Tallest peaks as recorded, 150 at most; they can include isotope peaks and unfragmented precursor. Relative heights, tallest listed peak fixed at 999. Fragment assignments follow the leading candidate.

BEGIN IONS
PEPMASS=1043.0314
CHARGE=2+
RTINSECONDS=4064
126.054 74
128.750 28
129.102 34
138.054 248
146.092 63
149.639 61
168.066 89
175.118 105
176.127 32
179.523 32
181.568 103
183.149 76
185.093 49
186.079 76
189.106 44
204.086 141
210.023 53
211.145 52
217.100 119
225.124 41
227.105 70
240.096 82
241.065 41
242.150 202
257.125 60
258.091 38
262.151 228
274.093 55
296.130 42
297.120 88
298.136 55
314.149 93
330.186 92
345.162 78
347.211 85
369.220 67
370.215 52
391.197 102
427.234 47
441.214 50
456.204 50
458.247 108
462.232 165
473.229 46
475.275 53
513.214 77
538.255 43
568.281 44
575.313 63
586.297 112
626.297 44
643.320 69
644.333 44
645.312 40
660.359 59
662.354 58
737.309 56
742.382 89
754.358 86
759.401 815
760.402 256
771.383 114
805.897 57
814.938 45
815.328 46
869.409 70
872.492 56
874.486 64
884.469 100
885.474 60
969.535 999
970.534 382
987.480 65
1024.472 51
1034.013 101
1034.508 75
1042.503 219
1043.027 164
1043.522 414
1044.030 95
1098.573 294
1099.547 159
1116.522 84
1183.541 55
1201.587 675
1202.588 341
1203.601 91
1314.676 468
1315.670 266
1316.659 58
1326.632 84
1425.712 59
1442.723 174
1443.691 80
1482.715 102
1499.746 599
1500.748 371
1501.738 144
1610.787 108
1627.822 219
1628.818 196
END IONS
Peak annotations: 969.535 y9; 759.401 y7; 1201.587 y11; 1499.746 y14; 1314.676 y12; 970.534 y9 iso1; 1500.748 y14 iso1; 1202.588 y11 iso1; 1098.573 y10; 1315.670 y12 iso1; 760.402 y7 iso1; 262.151 y2; 1627.822 y15; 242.150 int. LQ; 1628.818 y15 iso1; 1442.723 y13; 462.232 y4; 1043.027 precursor^2; 217.100 b2; 771.383 b7; 586.297 b5; 458.247 b4; 1610.787 y15-17; 175.118 y1; 1482.715 y14-17; 391.197 y3; 1034.013 precursor-18^2; 884.469 b8; 314.149 int. QQG; 330.186 b3; 1203.601 y11 iso2; 742.382 y7-17; 754.358 b7-17; 1326.632 b12; 1116.522 b10; 345.162 int. CLQ; 183.149 int. PL-28; 1034.508 precursor-18^2 iso1; 643.320 b6; 987.480 b9; 575.313 y5; 885.474 b8 iso1; 257.125 int. QQ; 1425.712 y13-17; 662.354 y6; 805.897 y15-17^2; 872.492 y8; 211.145 int. PL; 441.214 b4-17; 185.093 int. PS; 427.234 int. LQQG; 626.297 b6-17; 644.333 y6-18; 189.106 a2; 568.281 b5-18; 645.312 y6-17
Possible peptides:
  LCLQQGQLCEPLPSLAESR	near certain, 99%
PTMs: none
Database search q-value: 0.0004
Species: Homo sapiens
Order not shown by the fragments: L1-C2

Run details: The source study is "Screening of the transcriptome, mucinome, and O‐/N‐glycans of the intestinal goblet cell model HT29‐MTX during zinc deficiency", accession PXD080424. Sample: Homo sapiens. Proteolysis was carried out with trypsin. Precursors were fragmented using HCD; instrument: Orbitrap Eclipse.